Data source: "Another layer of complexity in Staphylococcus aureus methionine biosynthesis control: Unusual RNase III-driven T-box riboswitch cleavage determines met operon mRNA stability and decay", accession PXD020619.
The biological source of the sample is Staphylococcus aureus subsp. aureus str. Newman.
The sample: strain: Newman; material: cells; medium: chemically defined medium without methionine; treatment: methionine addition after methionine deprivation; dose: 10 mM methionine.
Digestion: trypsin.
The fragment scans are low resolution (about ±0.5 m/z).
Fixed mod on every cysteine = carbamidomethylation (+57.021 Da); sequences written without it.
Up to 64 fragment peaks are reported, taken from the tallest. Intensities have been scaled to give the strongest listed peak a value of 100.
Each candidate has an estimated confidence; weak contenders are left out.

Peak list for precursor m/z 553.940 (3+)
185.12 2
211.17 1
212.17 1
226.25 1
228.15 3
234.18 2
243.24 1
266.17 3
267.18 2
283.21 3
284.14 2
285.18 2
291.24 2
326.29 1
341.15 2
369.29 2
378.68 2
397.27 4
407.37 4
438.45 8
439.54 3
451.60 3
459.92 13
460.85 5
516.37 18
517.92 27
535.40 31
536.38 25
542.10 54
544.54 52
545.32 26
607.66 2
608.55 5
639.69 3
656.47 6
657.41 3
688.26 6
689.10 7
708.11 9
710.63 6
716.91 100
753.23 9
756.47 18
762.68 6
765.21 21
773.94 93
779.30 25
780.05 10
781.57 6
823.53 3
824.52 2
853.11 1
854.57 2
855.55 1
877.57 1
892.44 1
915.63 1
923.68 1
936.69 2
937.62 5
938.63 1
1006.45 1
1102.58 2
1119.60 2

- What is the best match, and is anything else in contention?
  #1 INGCHYCVDIHK[+8.0142]K[+8.0142], near certain

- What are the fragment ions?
  716.91 = y11^2; 773.94 = y12^2; 765.21 = y12-H2O^2 or y12-NH3^2; 516.37 = y12^3; 753.23 = b12^2; 708.11 = y11-H2O^2; 656.47 = y5; 688.26 = y10^2; 228.15 = b2; 657.41 = y5+i; 291.24 = y2; 1119.60 = b9

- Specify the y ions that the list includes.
  y2, y5, y10, y11 and y12.

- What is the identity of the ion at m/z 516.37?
  The peak at m/z 516.37 is y12^3: the last 12 residues (NGCHYCVDIHKK), charge 3+.

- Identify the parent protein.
  Alkylhydroperoxidase AhpD family protein (NWMN_2371, A0A0H3KIR5), residues 43 to 55.